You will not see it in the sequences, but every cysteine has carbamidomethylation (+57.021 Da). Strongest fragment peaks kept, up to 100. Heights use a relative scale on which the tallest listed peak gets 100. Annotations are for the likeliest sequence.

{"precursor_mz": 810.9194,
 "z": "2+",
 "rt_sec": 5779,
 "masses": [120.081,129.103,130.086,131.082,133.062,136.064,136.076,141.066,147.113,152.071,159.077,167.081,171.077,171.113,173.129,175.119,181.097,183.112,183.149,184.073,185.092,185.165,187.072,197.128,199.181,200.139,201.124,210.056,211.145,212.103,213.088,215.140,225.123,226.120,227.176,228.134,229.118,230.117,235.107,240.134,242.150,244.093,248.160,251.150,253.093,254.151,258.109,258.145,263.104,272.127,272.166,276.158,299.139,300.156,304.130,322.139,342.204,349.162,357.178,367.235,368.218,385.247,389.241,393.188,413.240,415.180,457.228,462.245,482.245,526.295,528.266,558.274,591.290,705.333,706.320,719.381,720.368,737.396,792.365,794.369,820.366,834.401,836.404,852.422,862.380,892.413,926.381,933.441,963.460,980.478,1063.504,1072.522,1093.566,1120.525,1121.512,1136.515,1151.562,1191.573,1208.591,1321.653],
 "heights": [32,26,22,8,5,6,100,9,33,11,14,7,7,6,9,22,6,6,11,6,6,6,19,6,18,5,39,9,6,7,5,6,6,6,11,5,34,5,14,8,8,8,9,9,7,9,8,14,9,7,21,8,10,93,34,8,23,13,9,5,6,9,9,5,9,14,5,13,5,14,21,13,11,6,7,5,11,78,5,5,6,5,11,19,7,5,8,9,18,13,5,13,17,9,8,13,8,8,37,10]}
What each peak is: 147.113 y(1) | 276.158 y(2) | 389.241 y(3) | 526.295 y(4) | 737.396 y(6) | 852.422 y(7) | 980.478 y(8) | 1093.566 y(9) | 1208.591 y(10) | 187.072 b(2) | 300.156 b(3) | 413.240 b(4) | 528.266 b(5) | 129.103 y(1)-H2O | 130.086 y(1)-NH3 | 258.145 y(2)-H2O | 719.381 y(6)-H2O | 720.368 y(6)-NH3 | 1191.573 y(10)-NH3 | 159.077 a(2) | 385.247 a(4) | 342.204 DII internal | 349.162 PNH internal | 357.178 DLQ internal | 457.228 DIID internal | 462.245 PNHL internal | 591.290 PNHLE internal
Ranking:
1. ADIIDLQDPNHLEK: 0.99
PTMs: none | Precursor error: +5.4 ppm | Protein match: Peptidyl-prolyl cis-trans isomerase 4 (cyn-4, P52012) | Species: Caenorhabditis elegans | Observed mass: 1619.824 Da | Residues the ladder does not order: A1-D2, P9-N10

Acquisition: Organisms in this study: Caenorhabditis elegans and Homo sapiens. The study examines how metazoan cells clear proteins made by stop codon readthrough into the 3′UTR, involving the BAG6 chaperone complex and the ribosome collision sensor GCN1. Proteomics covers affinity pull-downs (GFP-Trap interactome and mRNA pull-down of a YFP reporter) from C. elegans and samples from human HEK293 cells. The protein sample was treated with trypsin for digestion. Acquisition: HCD on Q Exactive HF.